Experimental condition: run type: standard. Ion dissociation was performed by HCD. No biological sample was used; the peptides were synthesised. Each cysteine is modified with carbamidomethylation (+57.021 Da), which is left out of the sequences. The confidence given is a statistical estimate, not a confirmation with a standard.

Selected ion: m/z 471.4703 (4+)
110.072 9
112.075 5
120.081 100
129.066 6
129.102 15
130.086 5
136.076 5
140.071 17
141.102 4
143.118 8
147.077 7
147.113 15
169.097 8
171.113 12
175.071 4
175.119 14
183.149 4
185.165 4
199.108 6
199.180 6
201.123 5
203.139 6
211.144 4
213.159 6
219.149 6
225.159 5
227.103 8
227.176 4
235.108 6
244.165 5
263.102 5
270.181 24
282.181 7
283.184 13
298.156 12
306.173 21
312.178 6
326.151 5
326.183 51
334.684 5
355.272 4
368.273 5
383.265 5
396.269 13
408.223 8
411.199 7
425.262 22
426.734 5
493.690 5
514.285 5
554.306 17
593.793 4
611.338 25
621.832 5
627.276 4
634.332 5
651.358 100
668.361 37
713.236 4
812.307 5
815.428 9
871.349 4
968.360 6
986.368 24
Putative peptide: SSVHSEEDDFVPELHR, 99%
Modified residues: none | Chemical formula: C80H119N23O30 | Monoisotopic mass: 1881.8493 Da | Precursor mass error: +1.5 ppm | Explained intensity: 52%
Ions assigned: 120.08 = imm. F | 651.36 = y5 | 326.18 = y5++ | 986.37 = b9 | 425.26 = y3 | 554.31 = y4 | 175.12 = y1 | 110.07 = imm. H | 227.10 = int(PE) | 411.20 = b4 | 147.08 = a2 | 199.11 = int(PE-CO) | 235.11 = int(DF-CO) | 968.36 = b9-H2O | 312.18 = y2 | 263.10 = int(DF) | 493.69 = b9++ | 634.33 = y5-NH3 | 871.35 = b8 | 627.28 = b6 | 175.07 = b2